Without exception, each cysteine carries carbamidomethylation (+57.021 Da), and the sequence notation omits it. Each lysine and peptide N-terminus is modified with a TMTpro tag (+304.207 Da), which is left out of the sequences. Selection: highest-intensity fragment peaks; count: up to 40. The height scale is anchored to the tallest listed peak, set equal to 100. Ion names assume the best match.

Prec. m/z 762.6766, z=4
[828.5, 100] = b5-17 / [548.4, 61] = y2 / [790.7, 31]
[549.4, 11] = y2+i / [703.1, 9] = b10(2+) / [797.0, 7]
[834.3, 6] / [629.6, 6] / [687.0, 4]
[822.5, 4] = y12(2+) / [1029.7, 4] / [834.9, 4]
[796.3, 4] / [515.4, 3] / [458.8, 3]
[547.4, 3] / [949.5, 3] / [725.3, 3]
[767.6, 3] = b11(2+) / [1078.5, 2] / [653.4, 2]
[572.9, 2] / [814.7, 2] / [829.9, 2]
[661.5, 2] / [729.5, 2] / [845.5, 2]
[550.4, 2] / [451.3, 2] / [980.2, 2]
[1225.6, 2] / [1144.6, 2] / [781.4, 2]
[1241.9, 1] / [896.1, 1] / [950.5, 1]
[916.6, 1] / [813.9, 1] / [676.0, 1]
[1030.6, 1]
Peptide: NLEALALDLM(+15.99)EPEQAVDLTLPK
P(correct): 0.90
Modified residues: oxidation on M10 | Elemental formula: C123[13C]14H229N27[15N]4O43S | Monoisotopic mass: 3046.6757 Da | Cleavages seen: 3 of 21 | Source protein: X-ray repair cross-complementing protein 6 (XRCC6, P12956) | Species: Homo sapiens | Neutral mass: 3046.677 Da | Order taken from the database: N1-M10, P12-L20, P21-K22

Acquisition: The sample was sourced from Homo sapiens. Sample conditions: material: retina (macular punch inferior to fovea); mixed in multiplex: post-mortem interval 12 h and 18 h, 7 donors; fraction: high pH fraction 27% acetonitrile. Proteins were proteolysed with trypsin. Spectra were acquired by CID fragmentation; the instrument was Orbitrap Eclipse. Fragment masses are of low resolution, good to about 0.5 m/z.